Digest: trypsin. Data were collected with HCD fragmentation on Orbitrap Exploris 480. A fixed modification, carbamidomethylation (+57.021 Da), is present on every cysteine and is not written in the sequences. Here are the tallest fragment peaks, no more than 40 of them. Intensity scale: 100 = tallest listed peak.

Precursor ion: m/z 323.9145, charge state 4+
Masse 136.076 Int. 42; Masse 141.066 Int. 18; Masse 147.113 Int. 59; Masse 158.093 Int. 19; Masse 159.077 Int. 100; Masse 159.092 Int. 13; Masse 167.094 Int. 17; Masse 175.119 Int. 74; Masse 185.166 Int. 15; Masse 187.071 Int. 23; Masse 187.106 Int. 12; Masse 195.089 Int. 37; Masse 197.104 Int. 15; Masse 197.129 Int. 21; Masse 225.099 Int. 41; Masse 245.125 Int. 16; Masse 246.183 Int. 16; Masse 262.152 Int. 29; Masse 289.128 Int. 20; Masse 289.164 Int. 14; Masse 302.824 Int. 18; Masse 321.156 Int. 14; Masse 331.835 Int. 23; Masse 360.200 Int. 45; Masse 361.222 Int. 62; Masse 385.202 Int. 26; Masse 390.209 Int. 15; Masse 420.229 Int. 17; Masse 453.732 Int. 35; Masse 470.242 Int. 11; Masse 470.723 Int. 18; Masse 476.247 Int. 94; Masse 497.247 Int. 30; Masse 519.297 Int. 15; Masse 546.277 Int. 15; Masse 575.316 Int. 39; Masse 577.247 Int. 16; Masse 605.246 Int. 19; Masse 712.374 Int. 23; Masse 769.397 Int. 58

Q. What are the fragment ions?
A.
175.119,y(1)
262.152,y(2)
361.222,y(3)
476.247,y(4)
575.316,y(5)
712.374,y(6)
769.397,y(7)
385.202,y(7)^2+
453.732,y(8)^2+
302.824,y(8)^3+
497.247,y(9)^2+
331.835,y(9)^3+
158.093,y(1)-17
245.125,y(2)-17
141.066,internal AS-18
159.077,internal AS
167.094,internal HG-28
187.071,internal DA
195.089,internal HG
197.104,internal SH-28
225.099,internal SH

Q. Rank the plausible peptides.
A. LDASHGHVDVSR
Estimated confidence: high, 99%